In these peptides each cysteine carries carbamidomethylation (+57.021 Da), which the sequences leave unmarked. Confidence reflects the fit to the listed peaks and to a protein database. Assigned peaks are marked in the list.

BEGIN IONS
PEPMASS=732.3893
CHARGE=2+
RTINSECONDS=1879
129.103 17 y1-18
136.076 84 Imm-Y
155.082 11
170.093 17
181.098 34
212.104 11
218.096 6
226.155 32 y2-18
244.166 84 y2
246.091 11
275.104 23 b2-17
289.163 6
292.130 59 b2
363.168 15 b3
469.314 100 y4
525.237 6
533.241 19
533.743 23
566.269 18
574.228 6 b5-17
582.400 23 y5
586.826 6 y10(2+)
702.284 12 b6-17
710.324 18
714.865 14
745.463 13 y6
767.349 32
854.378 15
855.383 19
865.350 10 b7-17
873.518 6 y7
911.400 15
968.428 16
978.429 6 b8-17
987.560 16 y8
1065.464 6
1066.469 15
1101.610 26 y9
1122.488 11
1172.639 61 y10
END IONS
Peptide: YQANNQYIPKPK - 0.99
Modified residues: none
Molecular formula: C67H102N18O19
Precursor mass error: +4.9 ppm
Source protein: UDP-glucuronic acid decarboxylase 1 (UXS1, Q8NBZ7)
Residues: 397-408
Neutral mass: 1462.764 Da
Residues whose order the peaks leave open: Y1-Q2, P9-K10, P11-K12

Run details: The sample derives from Homo sapiens. Fragmentation = HCD.